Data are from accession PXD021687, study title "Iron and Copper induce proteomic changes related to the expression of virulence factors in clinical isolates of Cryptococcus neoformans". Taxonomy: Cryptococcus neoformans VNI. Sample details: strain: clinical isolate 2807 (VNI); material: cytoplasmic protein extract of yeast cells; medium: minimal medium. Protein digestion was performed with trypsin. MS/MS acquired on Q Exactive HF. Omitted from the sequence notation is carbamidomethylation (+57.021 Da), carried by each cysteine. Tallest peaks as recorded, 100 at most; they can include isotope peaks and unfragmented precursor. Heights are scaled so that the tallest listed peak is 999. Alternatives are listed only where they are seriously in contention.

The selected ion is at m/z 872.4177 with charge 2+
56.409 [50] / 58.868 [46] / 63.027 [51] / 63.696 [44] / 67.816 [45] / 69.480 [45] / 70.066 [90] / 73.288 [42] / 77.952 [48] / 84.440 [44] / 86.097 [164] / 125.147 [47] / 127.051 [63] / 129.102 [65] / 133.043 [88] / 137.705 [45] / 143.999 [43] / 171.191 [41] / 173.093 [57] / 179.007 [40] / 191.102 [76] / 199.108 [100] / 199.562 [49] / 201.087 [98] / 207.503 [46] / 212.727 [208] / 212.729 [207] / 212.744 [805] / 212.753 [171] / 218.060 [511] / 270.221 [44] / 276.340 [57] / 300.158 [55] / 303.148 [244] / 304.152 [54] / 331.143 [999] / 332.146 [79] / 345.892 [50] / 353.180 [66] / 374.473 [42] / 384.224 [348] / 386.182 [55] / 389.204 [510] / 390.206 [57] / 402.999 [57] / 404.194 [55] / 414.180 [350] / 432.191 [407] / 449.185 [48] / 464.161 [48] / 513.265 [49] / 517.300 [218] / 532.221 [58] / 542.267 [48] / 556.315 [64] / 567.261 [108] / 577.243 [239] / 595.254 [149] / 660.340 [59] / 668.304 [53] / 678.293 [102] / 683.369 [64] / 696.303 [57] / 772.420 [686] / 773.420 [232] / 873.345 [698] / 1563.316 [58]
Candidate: CGLTYTFEPGTKPTTA 99%
Mods: only the fixed ones
Elemental formula: C77H118N18O26S
Precursor mass error: +1.3 ppm
Cleavages seen: 9 of 15
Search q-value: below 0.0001
Organism: Cryptococcus neoformans
Measured neutral mass: 1742.821 Da
Peak identities: 70.066 is imm. P; 86.097 is imm. L/I; 133.043 is a(1)+; 173.093 is y(2)-H2O+; 191.102 is y(2)+; 199.108 is internal PT; 218.060 is b(2)+; 300.158 is internal PTT; 303.148 is a(3)+; 304.152 is a(3)+ iso1; 331.143 is b(3)+; 332.146 is b(3)+ iso1; 384.224 is internal PGTK; 389.204 is y(4)+; 390.206 is y(4)+ iso1; 404.194 is a(4)+; 414.180 is b(4)-H2O+; 432.191 is b(4)+; 517.300 is y(5)+; 567.261 is a(5)+; 577.243 is b(5)-H2O+; 595.254 is b(5)+; 668.304 is a(6)+; 678.293 is b(6)-H2O+; 696.303 is b(6)+; 772.420 is y(8)+; 773.420 is y(8)+ iso1